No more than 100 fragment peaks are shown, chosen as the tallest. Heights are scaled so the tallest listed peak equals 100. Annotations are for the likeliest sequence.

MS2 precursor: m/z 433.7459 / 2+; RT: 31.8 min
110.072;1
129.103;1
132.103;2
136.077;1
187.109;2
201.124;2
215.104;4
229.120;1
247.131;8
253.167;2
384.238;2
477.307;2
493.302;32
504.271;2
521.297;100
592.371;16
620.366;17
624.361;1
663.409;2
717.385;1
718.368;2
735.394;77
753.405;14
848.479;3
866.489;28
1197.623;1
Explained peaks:
| m/z | ion |
|---|---|
| 132.103 | y1 |
| 247.131 | y2 |
| 753.405 | y7 |
| 384.238 | b4 |
| 521.297 | b5 |
| 620.366 | b6 |
| 735.394 | b7 |
| 229.120 | y2-H2O |
| 253.167 | b2-NH3 |
| 504.271 | b5-NH3 |
| 717.385 | b7-H2O |
| 718.368 | b7-NH3 |
| 493.302 | a5 |
| 592.371 | a6 |
| 866.489 | p |
| 187.109 | int(VD-CO) |
| 215.104 | int(VD) |
| 110.072 | imm. H |
Candidates, best first: {"IRGGHVDL": 0.90, "LRHNVDL": 0.05, "RHNLVDL": 0.05}
More than one sequence is compatible with the scan.
Modifications: none; Intensity explained: 95%; Bonds covered: 5 of 7; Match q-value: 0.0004; Protein match: Succinyl-CoA:3-ketoacid coenzyme A transferase 1, mitochondrial (OXCT1, P55809); Residues: 389-396; Species: Homo sapiens; Observed mass: 865.477 Da

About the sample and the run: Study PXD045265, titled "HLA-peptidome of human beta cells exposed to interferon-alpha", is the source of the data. Taxonomy: Homo sapiens. Sample conditions: strain: ECN90 beta-cell line; material: pancreatic beta cells; treatment: interferon-alpha; fraction: even HPLC fractions pool. Was there a digestion step? No, the peptides were measured without protease treatment. Data were collected on Q Exactive HF.